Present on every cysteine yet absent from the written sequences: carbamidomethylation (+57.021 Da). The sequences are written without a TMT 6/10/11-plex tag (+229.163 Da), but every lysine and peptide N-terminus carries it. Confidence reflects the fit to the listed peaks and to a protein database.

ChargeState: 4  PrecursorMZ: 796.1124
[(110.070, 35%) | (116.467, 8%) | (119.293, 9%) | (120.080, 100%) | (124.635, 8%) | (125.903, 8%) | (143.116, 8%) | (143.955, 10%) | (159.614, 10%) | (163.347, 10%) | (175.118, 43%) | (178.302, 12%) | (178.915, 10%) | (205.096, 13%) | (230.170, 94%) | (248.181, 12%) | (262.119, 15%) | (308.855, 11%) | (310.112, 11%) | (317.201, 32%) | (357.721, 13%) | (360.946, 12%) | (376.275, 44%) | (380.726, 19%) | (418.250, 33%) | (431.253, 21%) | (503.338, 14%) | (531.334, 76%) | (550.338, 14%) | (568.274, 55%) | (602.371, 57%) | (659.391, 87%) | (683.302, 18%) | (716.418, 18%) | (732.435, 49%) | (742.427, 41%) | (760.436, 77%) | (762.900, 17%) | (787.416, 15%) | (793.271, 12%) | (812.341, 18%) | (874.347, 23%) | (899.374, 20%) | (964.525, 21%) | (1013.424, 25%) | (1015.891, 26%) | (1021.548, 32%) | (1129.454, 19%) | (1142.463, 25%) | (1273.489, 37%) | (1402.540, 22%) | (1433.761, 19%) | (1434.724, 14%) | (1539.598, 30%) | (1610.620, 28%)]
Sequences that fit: {"STLAGTFGGLQGDHAHEMENSEDTYER": "almost certain"}
PTMs: only the fixed ones; Formula: C130[13C]4H202N37[15N]O50S; Calculated mass: 3180.4257 Da; Error: -1.6 ppm; Explained intensity: 76%; Protein match: GTP-binding protein REM 2 (Rem2, Q8VEL9); Residues: 129-155; Species: Mus musculus; Neutral mass: 3180.420 Da; Order taken from the database: F7-G8, L10-D13, T24-E26
Interpreted peaks: 110.070: immonium H, 120.080: immonium F, 175.118: y1, 205.096: internal FG, 230.170: intact tag, 262.119: internal FGG, 310.112: internal GDH, 317.201: b1, 418.250: b2, 503.338: a3, 531.334: b3, 568.274: y4, 602.371: b4, 659.391: b5, 683.302: y5, 742.427: b6-H2O, 760.436: b6, 812.341: y6, 874.347: y14 2+, 899.374: y7, 964.525: b8, 1013.424: y8, 1015.891: y17-NH3 2+, 1021.548: b9, 1129.454: y20-NH3 2+, 1142.463: y9, 1273.489: y10, 1402.540: y11, 1434.724: b13, 1539.598: y12, 1610.620: y13

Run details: Species listed for the study: Homo sapiens and Mus musculus. Conditions of this sample: method: TMT isobaric labelling, high pH reversed-phase fractionation, nanoLC-MS/MS DDA; fraction: fraction 10. Enzyme used for proteolysis: trypsin. Fragmentation: HCD.